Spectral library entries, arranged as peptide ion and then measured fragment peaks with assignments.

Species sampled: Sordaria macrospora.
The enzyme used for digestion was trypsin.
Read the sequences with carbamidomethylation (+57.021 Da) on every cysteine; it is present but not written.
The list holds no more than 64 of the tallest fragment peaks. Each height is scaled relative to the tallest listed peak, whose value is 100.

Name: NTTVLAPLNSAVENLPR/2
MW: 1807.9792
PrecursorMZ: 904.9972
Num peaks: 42
188.103 1 a2
196.921 1
198.088 1 b2-H2O
201.123 1 internal-TV
216.098 9 b2
272.171 4 y2
281.125 4
284.161 2
299.135 12 b3-H2O
314.206 2 internal-TVL
317.145 2 b3
380.194 1
385.252 1 y3
398.203 14 b4-H2O
416.214 4 b4
465.248 1
469.241 1
483.254 2 internal-PLNSA
493.276 1
499.298 3 y4
511.286 3 b5-H2O
529.299 3 b5
564.315 3
565.299 2
582.325 5 b6-H2O
583.310 3 b6-NH3
600.336 2 b6
628.342 3 y5
727.410 2 y6
798.446 2 y7
885.482 3 y8
938.499 2
999.520 5 y9
1112.599 2 y10
1191.646 1 y11-H2O
1192.633 3 y11-NH3
1209.660 100 y11
1262.676 1 y12-H2O
1280.696 31 y12
1393.774 29 y13
1492.850 4 y14
1593.911 1 y15
Est. probability: 0.99

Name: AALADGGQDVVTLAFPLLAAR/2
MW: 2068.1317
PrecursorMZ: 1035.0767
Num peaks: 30
175.117 8 y1
198.469 8
211.142 7 internal-PL
244.164 5
246.155 4 y2
256.166 19 b3
256.754 4
301.781 3
317.193 5 y3
327.199 4 b4
390.189 4
640.414 60 y6
724.322 5
781.356 6 b9-H2O
787.479 47 y7
799.363 6 b9
858.515 60 y8
866.610 6
898.429 7 b10
971.593 21 y9
1072.440 3
1072.649 100 y10
1171.714 89 y11
1270.758 35 y12
1385.797 55 y13
1513.853 10 y14
1570.886 18 y15
1627.898 27 y16
1742.914 26 y17
3253.295 2
Est. probability: 0.99

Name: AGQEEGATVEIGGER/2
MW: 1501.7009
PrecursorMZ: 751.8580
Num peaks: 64
129.066 9 b2
146.092 5
175.119 6 y1
186.088 10 internal-GQ
212.102 3 internal-GAT-H2O
229.130 2 a3
230.113 3 internal-GAT
240.097 3 b3-NH3
241.082 8 internal-EE-H2O
257.124 18 b3
258.108 10 internal-QE
259.092 3 internal-EE
298.103 7
312.117 1
315.130 6 internal-GQE
323.134 4
341.144 6
351.128 3
358.171 3 a4
361.183 3 y3
368.156 4 b4-H2O
369.140 10 b4-NH3
370.121 2
386.167 11 b4
387.150 6 internal-QEE
409.133 3
418.203 26 y4
427.145 4
444.168 1
452.177 3
470.186 4
480.173 2
497.198 4 b5-H2O
498.185 4 b5-NH3
515.210 4 b5
531.289 21 y5
554.220 1 b6-H2O
555.206 1 b6-NH3
581.220 3
625.254 3 b7-H2O
626.243 1 b7-NH3
642.319 2 y6-H2O
643.275 3
660.331 32 y6
669.817 1
678.817 4 y13-H2O^2
709.275 1
726.302 4 b8-H2O
742.851 1 prec-H2O^2
759.398 23 y7
766.445 1
842.436 1 y8-H2O
860.446 57 y8
931.485 23 y9
954.419 1 b10-H2O
970.495 6 y10-H2O
972.436 1
988.502 100 y10
1099.526 10
1117.551 65 y11
1228.586 7 y12-H2O
1245.602 2
1246.588 30 y12
1247.541 1
Est. probability: 0.99

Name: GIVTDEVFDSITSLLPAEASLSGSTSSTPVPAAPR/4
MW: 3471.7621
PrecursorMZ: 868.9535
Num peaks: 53
239.537 2
256.153 5 y5^2
270.181 9 b3
272.172 7 y2
284.161 2
298.139 13 internal-PAE
325.635 2
343.208 4 y3
365.088 4
369.176 13 internal-PAEA
371.231 2 b4
414.243 2 y4
438.198 4
456.204 4 internal-PAEAS
464.157 4
511.301 58 y5
535.224 3
551.282 3
574.212 2
577.232 4
615.292 4 b6
656.320 2
707.283 2
707.421 100 y7
714.361 5 b7
739.863 3
783.378 2
808.455 15 y8
859.461 3
863.447 4
865.390 3
889.379 3
895.495 18 y9
903.508 8
944.429 3
982.522 14 y10
1004.470 3
1045.467 4 b10-H2O
1060.489 4
1061.508 6
1083.561 7 y11
1140.503 4
1148.532 3
1158.540 8
1170.613 5 y12
1176.555 5 b11
1227.623 11 y13
1278.615 4
1314.668 28 y14
1328.638 4
1372.651 5
1427.727 4 y15
1882.912 12
Est. probability: 0.90

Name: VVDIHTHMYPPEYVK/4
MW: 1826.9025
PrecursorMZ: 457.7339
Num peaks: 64
129.102 12 y1-H2O
130.086 13 y1-NH3
136.076 85 immonium Y
147.113 19 y1
171.149 31 a2
195.112 4 internal-PP
196.772 4
199.108 3 internal-PE-CO
199.143 10 b2
201.124 7
215.102 2 internal-VD
227.102 15 internal-PE
235.144 5
239.114 4 internal-HT
246.181 9 y2
265.116 3 internal-EY-CO
267.117 5
293.112 3 internal-EY
314.172 2 b3
324.155 8 internal-PPE
338.182 2
366.178 3 b9^3
370.156 2 internal-THM
390.166 25 internal-PEY
409.246 18 y3
429.236 8
449.215 3
461.240 4
485.237 3
487.219 10 internal-YPPE
489.236 5 internal-PEYV
520.278 12 y4-H2O
538.285 9 y4
558.286 11
576.284 10
578.328 2
586.278 15
595.348 2
599.314 3
604.283 20
617.321 2
635.340 63 y5
647.353 3 b6-H2O
651.344 7
665.362 6 b6
675.357 4
685.344 3
703.349 14
714.383 2 y6-H2O
732.393 100 y6
735.324 16
752.388 3
774.426 11 a7
784.406 5 b7-H2O
802.422 57 b7
834.390 5
870.379 4
895.455 6 y7
898.383 10
933.457 26 b8
997.454 4
1068.530 12 a9
1096.525 7 b9
1164.560 3
Est. probability: 0.99